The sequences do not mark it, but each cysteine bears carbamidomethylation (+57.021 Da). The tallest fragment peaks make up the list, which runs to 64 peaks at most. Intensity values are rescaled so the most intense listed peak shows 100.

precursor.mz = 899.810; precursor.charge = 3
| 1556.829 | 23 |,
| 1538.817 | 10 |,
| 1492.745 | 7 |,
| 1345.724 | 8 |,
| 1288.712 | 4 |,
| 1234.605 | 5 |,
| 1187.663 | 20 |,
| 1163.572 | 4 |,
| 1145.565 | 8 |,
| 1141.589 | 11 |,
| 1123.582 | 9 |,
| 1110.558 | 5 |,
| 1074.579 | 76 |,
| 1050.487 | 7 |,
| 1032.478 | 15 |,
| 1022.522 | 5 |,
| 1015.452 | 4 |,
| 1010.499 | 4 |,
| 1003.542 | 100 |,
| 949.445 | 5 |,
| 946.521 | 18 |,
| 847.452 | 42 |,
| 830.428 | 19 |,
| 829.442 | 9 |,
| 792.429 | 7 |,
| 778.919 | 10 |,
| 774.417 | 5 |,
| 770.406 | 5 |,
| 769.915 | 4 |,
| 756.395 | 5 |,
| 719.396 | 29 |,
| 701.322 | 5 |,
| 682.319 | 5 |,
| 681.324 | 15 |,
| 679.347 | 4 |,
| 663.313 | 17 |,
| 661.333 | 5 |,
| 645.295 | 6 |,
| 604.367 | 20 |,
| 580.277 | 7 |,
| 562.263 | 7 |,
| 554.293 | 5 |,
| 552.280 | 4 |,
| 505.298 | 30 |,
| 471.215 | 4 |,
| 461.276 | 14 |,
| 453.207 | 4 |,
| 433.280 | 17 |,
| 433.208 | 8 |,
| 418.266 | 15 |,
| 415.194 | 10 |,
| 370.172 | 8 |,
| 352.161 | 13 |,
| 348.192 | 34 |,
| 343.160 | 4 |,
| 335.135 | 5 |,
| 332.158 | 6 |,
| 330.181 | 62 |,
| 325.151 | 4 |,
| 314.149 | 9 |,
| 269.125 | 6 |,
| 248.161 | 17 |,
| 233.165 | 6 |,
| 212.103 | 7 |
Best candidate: LSFLPSFTFTPNGTLAGVQDVSGITK
Confidence: very high
Elemental formula: C124H193N29O38
Bonds covered: 17 of 25
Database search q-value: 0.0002
Protein: Multidrug resistance protein, FusA/NodT family (PBR_1678, D8DVS0)
Residues: 102-127
Observed mass: 2696.408 Da
Order taken from the database: L1-F3, P5-F7, T8-F9, P11-N12, G23-I24, T25-K26
Assignments:
y10	1003.542
y11	1074.579
b3-H2O	330.181
y8	847.452
b3	348.192
y5	505.298
y7	719.396
y16	1556.829
y6	604.367
y12	1187.663
y8-NH3	830.428
y9	946.521
a4	433.280
y2	248.161
int(PSFTFT)	681.324
y4	418.266
b4	461.276
b10	1141.589
y16-H2O	1538.817
y16 2+	778.919
b10-H2O	1123.582
int(PSF-H2O)	314.149
y17 2+	829.442
y14	1345.724
int(PSFT)	433.208
int(TPNG)	370.172
b7	792.429
int(PSFTF)	580.277
b14-H2O	1492.745
int(PN)	212.103
int(PNG)	269.125
int(PSF)	332.158
y16-NH3 2+	770.406
int(PNGTLA)	554.293
b7-H2O	774.417
y22-NH3 2+	1110.558
int(VQD)	343.160
y13	1288.712
y16-H2O 2+	769.915

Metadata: Sample: Segatella baroniae B14. Recorded for this sample: strain: B14; material: cells; medium: M2-B. Enzymatic digestion was performed using trypsin. Measured on Q Exactive HF (HCD).